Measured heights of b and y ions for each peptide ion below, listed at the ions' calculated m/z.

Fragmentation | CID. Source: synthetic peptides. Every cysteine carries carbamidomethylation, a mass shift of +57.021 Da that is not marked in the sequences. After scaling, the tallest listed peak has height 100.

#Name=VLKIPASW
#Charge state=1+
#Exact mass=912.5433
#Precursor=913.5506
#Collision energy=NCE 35
Product m/z	relative abundance [%]	assignment
292.129	12	y2
341.255	16	b3
454.339	100	b4
460.219	100	y4
551.392	5	b5
573.303	27	y5
622.429	12	b6
701.398	23	y6
709.461	32	b7
814.482	2	y7
$$$$

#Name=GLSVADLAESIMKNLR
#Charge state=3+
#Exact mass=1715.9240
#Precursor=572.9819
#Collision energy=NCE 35
Product m/z	relative abundance [%]	assignment
171.113	1	b2
258.145	2	b3
357.213	1	b4
431.252	4	y7^2
495.774	2	y8^2
531.292	15	y9^2
587.834	5	y10^2
645.348	26	y11^2
661.381	1	y5
680.866	100	y12^2
730.401	8	y13^2
773.917	37	y14^2
774.465	41	y6
$$$$

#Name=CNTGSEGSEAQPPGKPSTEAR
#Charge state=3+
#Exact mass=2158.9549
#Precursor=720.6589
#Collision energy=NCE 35
Product m/z	relative abundance [%]	assignment
246.156	10	y2
275.081	12	b2
375.199	2	y3
376.129	10	b3
394.717	1	y7^2
423.227	3	y8^2
433.150	3	b4
471.754	8	y9^2
476.246	1	y4
520.182	100	b5
563.278	1	y5
584.309	7	y11^2
619.828	17	y12^2
649.225	10	b6
660.331	25	y6
684.349	28	y13^2
706.246	5	b7
727.865	4	y14^2
750.823	1	b15^2
756.376	78	y15^2
788.426	2	y7
793.278	3	b8
799.349	2	b16^2
820.897	43	y16^2
845.448	5	y8
864.413	31	y17^2
892.924	74	y18^2
922.321	3	b9
942.500	6	y9
943.448	80	y19^2
957.910	4	b19^2
993.358	5	b10
1000.469	3	y20^2
1039.553	21	y10
1121.416	15	b11
1167.612	1	y11
$$$$

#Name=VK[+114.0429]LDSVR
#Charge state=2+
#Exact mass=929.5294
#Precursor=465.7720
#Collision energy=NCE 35
Product m/z	relative abundance [%]	assignment
175.119	4	y1
274.187	2	y2
342.214	15	b2
361.219	19	y3
416.238	29	y6^2
455.298	7	b3
476.246	18	y4
570.325	8	b4
589.330	100	y5
657.357	1	b5
756.425	3	b6
831.468	4	y6
$$$$

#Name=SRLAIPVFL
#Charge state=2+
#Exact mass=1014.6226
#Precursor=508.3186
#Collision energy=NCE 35
Product m/z	relative abundance [%]	assignment
279.170	31	y2
369.237	2	b7^2
428.262	2	b4
442.771	100	b8^2
475.292	83	y4
541.346	93	b5
588.376	2	y5
737.467	47	b7
772.497	2	y7
884.535	10	b8
$$$$

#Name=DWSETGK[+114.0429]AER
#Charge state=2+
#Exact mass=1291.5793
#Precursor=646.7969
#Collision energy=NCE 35
Product m/z	relative abundance [%]	assignment
302.114	47	b2
304.162	15	y2
337.683	1	y5^2
375.199	48	y3
388.206	9	y6^2
389.146	13	b3
452.728	3	y7^2
459.701	2	b7^2
495.220	1	b8^2
496.244	55	y8^2
518.188	8	b4
589.283	81	y9^2
617.337	24	y4
619.236	32	b5
674.358	85	y5
676.257	5	b6
775.406	97	y6
904.448	47	y7
918.395	26	b7
989.432	7	b8
991.480	100	y8
1118.475	11	b9
$$$$

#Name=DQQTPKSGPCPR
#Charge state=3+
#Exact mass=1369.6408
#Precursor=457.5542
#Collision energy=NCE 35
Product m/z	relative abundance [%]	assignment
216.605	1	y3^2
244.093	20	b2
265.131	6	y4^2
272.172	3	y2
293.642	3	y5^2
337.158	5	y6^2
349.677	2	b6^2
372.151	4	b3
393.193	2	b7^2
401.205	3	y7^2
421.704	4	b8^2
432.202	7	y3
449.732	34	y8^2
473.199	5	b4
500.256	42	y9^2
529.255	7	y4
564.285	100	y10^2
586.277	3	y5
598.772	2	b11^2
628.314	2	y11^2
673.309	2	y6
$$$$

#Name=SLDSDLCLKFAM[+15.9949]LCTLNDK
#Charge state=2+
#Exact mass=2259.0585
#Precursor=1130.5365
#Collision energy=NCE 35
Product m/z	relative abundance [%]	assignment
376.183	15	y3
518.209	8	b5
590.314	31	y5
631.293	15	b6
750.345	31	y6
791.324	15	b7
815.393	23	y13^2
863.429	38	y7
871.936	85	y14^2
886.407	23	b15^2
904.408	15	b8
929.449	23	y15^2
942.949	8	b16^2
972.965	100	y16^2
999.970	46	b17^2
1010.465	23	y8
1030.479	23	y17^2
1032.503	23	b9
1057.484	15	b18^2
1081.502	62	y9
1087.021	23	y18^2
1179.571	46	b10
1228.570	92	y10
1250.609	31	b11
1356.665	38	y11
1397.644	8	b12
1469.749	23	y12
1510.728	23	b13
1629.780	15	y13
1670.759	15	b14
1884.890	8	b16
$$$$

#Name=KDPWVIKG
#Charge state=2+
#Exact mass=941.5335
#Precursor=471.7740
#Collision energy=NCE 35
Product m/z	relative abundance [%]	assignment
204.134	11	y2
208.647	8	y4^2
244.129	24	b2
317.218	8	y3
341.182	2	b3
350.213	11	y6^2
407.727	2	y7^2
416.287	6	y4
434.258	13	b7^2
527.261	3	b4
602.366	4	y5
626.330	13	b5
699.419	100	y6
739.414	44	b6
814.446	31	y7
$$$$

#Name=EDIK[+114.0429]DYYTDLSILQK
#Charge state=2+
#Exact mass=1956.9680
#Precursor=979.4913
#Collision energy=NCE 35
Product m/z	relative abundance [%]	assignment
358.161	8	b3
388.255	27	y3
459.269	1	y8^2
501.340	16	y4
521.230	19	b7^2
571.754	1	b8^2
588.372	38	y5
600.299	8	b4
622.332	2	y10^2
679.846	2	y11^2
685.809	3	b10^2
701.456	37	y6
715.326	10	b5
729.325	1	b11^2
785.867	5	b12^2
800.914	59	y12^2
816.483	36	y7
842.409	10	b13^2
857.457	61	y13^2
878.389	15	b6
906.439	2	b14^2
917.530	79	y8
1041.452	15	b7
1080.594	90	y9
1142.500	8	b8
1243.657	66	y10
1257.527	10	b9
1358.684	100	y11
1370.611	13	b10
1457.643	6	b11
1570.727	12	b12
1600.822	6	y12
1683.811	8	b13
1811.870	4	b14
$$$$

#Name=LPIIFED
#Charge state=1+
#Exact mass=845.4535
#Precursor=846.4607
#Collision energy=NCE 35
Product m/z	relative abundance [%]	assignment
263.087	3	y2
324.228	56	b3
410.156	7	y3
437.312	48	b4
523.240	19	y4
584.381	56	b5
636.324	3	y5
713.423	100	b6
733.377	16	y6
$$$$

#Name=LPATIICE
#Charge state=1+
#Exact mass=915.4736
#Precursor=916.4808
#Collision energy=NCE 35
Product m/z	relative abundance [%]	assignment
308.091	11	y2
383.229	30	b4
421.175	14	y3
496.313	100	b5
534.259	3	y4
609.397	78	b6
635.307	13	y5
706.344	7	y6
769.428	34	b7
803.397	41	y7
$$$$

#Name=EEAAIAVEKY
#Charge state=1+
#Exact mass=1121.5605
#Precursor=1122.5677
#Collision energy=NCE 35
Product m/z	relative abundance [%]	assignment
330.130	12	b3
401.167	17	b4
439.219	21	y3
514.251	23	b5
538.287	44	y4
585.288	65	b6
609.324	100	y5
684.356	86	b7
722.408	31	y6
793.445	26	y7
813.399	73	b8
864.483	66	y8
941.494	27	b9
993.525	18	y9
$$$$